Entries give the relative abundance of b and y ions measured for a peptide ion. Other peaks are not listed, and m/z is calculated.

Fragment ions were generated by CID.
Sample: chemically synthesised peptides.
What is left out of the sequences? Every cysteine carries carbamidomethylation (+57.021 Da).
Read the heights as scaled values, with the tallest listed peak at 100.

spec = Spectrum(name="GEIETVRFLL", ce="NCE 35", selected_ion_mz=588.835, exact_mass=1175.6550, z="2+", Mz=[187.071, 245.186, 300.155, 374.739, 392.254, 393.211, 429.198, 439.261, 466.745, 495.803, 523.287, 530.246, 548.355, 560.324, 629.314, 647.424, 748.472, 785.415, 877.514, 932.484, 990.598, 1045.568], int=[1, 9, 5, 1, 8, 3, 7, 2, 13, 16, 100, 7, 22, 7, 7, 9, 15, 16, 14, 21, 3, 13], assignment=["b2", "y2", "b3", "y6^2", "y3", "b7^2", "b4", "y7^2", "b8^2", "y8^2", "b9^2", "b5", "y4", "y9^2", "b6", "y5", "y6", "b7", "y7", "b8", "y8", "b9"])

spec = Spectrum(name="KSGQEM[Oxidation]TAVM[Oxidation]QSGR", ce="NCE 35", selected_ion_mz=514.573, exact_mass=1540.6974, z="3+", Mz=[175.119, 201.111, 216.134, 224.119, 232.140, 265.632, 273.156, 297.637, 319.172, 339.150, 347.171, 382.690, 389.674, 401.214, 425.192, 433.213, 447.231, 474.726, 506.731, 530.257, 548.244, 571.252, 594.266, 612.273, 635.282, 655.789, 663.792, 677.292, 684.300, 693.335, 707.308, 764.372, 778.340, 849.377, 865.420, 948.445, 1095.481], int=[3, 1, 2, 1, 9, 2, 1, 30, 24, 9, 41, 12, 12, 6, 18, 6, 49, 28, 8, 7, 27, 6, 100, 11, 3, 12, 5, 10, 4, 76, 5, 7, 7, 31, 3, 11, 3], assignment=["y1", "b4^2", "b2", "y4^2", "y2", "b5^2", "b3", "y5^2", "y3", "b6^2", "y6^2", "y7^2", "b7^2", "b4", "b8^2", "y8^2", "y4", "b9^2", "y9^2", "b5", "b10^2", "y10^2", "y5", "b11^2", "y11^2", "b12^2", "y12^2", "b6", "b13^2", "y6", "y13^2", "y7", "b7", "b8", "y8", "b9", "b10"])

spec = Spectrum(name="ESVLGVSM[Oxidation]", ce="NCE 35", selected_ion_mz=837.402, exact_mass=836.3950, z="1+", Mz=[253.085, 352.154, 409.175, 429.234, 486.256, 522.259, 585.324, 621.328, 672.356], int=[17, 14, 62, 3, 11, 100, 97, 25, 70], assignment=["y2", "y3", "y4", "b4", "b5", "y5", "b6", "y6", "b7"])

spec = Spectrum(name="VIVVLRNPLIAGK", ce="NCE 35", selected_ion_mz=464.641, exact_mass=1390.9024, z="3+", Mz=[213.160, 312.228, 340.745, 388.255, 411.297, 446.292, 491.314, 540.848, 590.382, 646.924], int=[7, 2, 1, 1, 3, 8, 4, 7, 100, 3], assignment=["b2", "b3", "b6^2", "y4", "b4", "b8^2", "y9^2", "y10^2", "y11^2", "y12^2"])

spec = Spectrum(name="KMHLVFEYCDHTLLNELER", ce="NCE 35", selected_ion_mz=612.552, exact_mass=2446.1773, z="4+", Mz=[175.119, 199.104, 252.812, 255.646, 260.143, 273.648, 304.162, 305.181, 330.669, 350.181, 378.715, 387.211, 397.202, 403.525, 413.882, 417.246, 441.867, 443.753, 467.226, 487.553, 494.277, 510.286, 521.236, 524.768, 546.288, 558.930, 562.807, 564.595, 596.625, 620.320, 634.639, 646.640, 660.331, 662.297, 677.654, 684.335, 700.335, 715.348, 730.021, 730.826, 756.423, 758.362, 773.415, 781.867, 837.892, 846.388, 885.465, 886.499, 894.434, 919.923, 951.456, 969.457, 987.547, 1015.977, 1025.999, 1048.528], int=[2, 1, 2, 1, 3, 1, 6, 25, 3, 1, 17, 3, 7, 1, 2, 18, 2, 21, 3, 5, 4, 18, 21, 14, 16, 12, 8, 4, 10, 3, 9, 4, 25, 4, 7, 3, 18, 3, 6, 9, 6, 2, 37, 66, 30, 39, 8, 10, 20, 100, 12, 6, 4, 4, 1, 1], assignment=["y1", "b3^2", "b6^3", "b4^2", "b2", "y4^2", "y2", "b5^2", "y5^2", "b8^3", "b6^2", "y6^2", "b3", "b9^3", "y10^3", "y3", "b10^3", "y7^2", "y11^3", "b11^3", "y8^2", "b4", "b12^3", "b8^2", "y4", "b13^3", "y9^2", "y13^3", "b14^3", "y10^2", "b15^3", "y15^3", "y5", "b10^2", "b16^3", "y16^3", "y11^2", "b17^3", "y17^3", "b11^2", "b6", "b18^3", "y6", "y12^2", "b13^2", "y13^2", "b7", "y7", "b14^2", "y14^2", "b15^2", "y15^2", "y8", "b16^2", "y16^2", "b8"])

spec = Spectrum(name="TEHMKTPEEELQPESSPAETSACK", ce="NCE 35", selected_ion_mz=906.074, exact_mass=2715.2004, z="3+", Mz=[368.156, 383.674, 465.213, 499.197, 566.260, 606.764, 627.292, 632.280, 663.306, 695.303, 696.309, 727.335, 728.340, 752.851, 766.340, 775.861, 817.372, 825.392, 840.383, 863.393, 881.894, 883.899, 927.415, 950.425, 954.435, 994.941, 1011.460, 1037.457, 1045.465, 1075.981, 1083.478, 1109.513, 1126.505, 1166.499, 1175.033, 1205.539, 1212.520, 1263.552, 1285.555, 1325.604, 1391.611, 1453.663], int=[2, 2, 2, 3, 4, 5, 3, 58, 20, 2, 6, 100, 20, 1, 2, 2, 3, 1, 10, 27, 3, 17, 10, 9, 3, 5, 2, 12, 3, 4, 3, 3, 3, 4, 2, 2, 4, 88, 2, 8, 4, 24], assignment=["b3", "y7^2", "y4", "b4", "y5", "b10^2", "b5", "y12^2", "b11^2", "y6", "y13^2", "b12^2", "b6", "y14^2", "y7", "b13^2", "y15^2", "b7", "b14^2", "y8", "y16^2", "b15^2", "b16^2", "y9", "b8", "y18^2", "b18^2", "y10", "y19^2", "b19^2", "b9", "y20^2", "b20^2", "y11", "y21^2", "b22^2", "b10", "y12", "b23^2", "b11", "y13", "b12"])

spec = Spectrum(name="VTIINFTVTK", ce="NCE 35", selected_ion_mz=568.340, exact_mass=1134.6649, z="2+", Mz=[201.123, 248.160, 314.207, 347.229, 427.292, 448.277, 468.282, 518.805, 541.334, 595.345, 688.403, 709.388, 789.451, 822.472, 888.519, 935.556, 989.567, 1036.604], int=[24, 8, 9, 10, 20, 21, 41, 12, 8, 18, 6, 75, 5, 82, 5, 100, 6, 8], assignment=["b2", "y2", "b3", "y3", "b4", "y4", "y8^2", "y9^2", "b5", "y5", "b6", "y6", "b7", "y7", "b8", "y8", "b9", "y9"])

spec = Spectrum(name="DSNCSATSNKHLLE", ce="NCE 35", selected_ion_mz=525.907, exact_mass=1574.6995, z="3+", Mz=[203.066, 261.145, 317.109, 377.216, 420.732, 471.256, 477.140, 506.775, 511.287, 550.291, 601.746, 630.306, 635.209, 639.382, 658.288, 687.328, 714.830, 730.844, 736.257, 840.457, 937.332], int=[6, 3, 1, 1, 6, 13, 12, 18, 4, 36, 3, 55, 1, 2, 7, 100, 17, 4, 22, 2, 1], assignment=["b2", "y2", "b3", "y6^2", "y7^2", "y8^2", "b4", "y9^2", "y4", "y10^2", "b11^2", "y11^2", "b6", "y5", "b12^2", "y12^2", "b13^2", "y13^2", "b7", "y7", "b9"])

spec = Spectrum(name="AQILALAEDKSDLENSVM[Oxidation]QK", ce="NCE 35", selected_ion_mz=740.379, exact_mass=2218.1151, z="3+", Mz=[275.171, 313.187, 361.679, 422.207, 426.271, 482.742, 497.308, 521.275, 527.301, 540.255, 570.817, 583.772, 608.307, 610.392, 628.330, 647.819, 681.429, 684.872, 705.332, 722.350, 749.393, 769.854, 805.372, 806.415, 810.472, 849.931, 851.393, 861.914, 897.433, 899.465, 925.499, 953.975, 964.477, 972.983, 1010.517, 1037.012, 1053.594, 1079.504, 1140.626, 1166.536, 1255.653, 1368.737], int=[5, 12, 4, 25, 11, 7, 13, 23, 1, 3, 17, 4, 19, 23, 18, 5, 16, 19, 21, 56, 12, 27, 49, 27, 8, 39, 28, 47, 45, 8, 3, 86, 9, 12, 100, 9, 2, 2, 9, 2, 8, 2], assignment=["y2", "b3", "y6^2", "y3", "b4", "y8^2", "b5", "y4", "b10^2", "y9^2", "b11^2", "y10^2", "y5", "b6", "b12^2", "y11^2", "b7", "b13^2", "y12^2", "y6", "b14^2", "y13^2", "y14^2", "b15^2", "b8", "b16^2", "y7", "y15^2", "y16^2", "b17^2", "b9", "y17^2", "y8", "b18^2", "y18^2", "b19^2", "b10", "y9", "b11", "y10", "b12", "b13"])

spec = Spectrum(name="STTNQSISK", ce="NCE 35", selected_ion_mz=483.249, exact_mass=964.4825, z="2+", Mz=[147.113, 189.087, 217.634, 234.145, 347.229, 389.209, 404.178, 434.261, 439.733, 532.236, 562.320, 619.268, 676.362, 732.352, 777.410, 819.384], int=[7, 28, 9, 23, 12, 51, 5, 28, 12, 14, 16, 5, 30, 9, 100, 14], assignment=["y1", "b2", "y4^2", "y2", "y3", "y7^2", "b4", "y4", "y8^2", "b5", "y5", "b6", "y6", "b7", "y7", "b8"])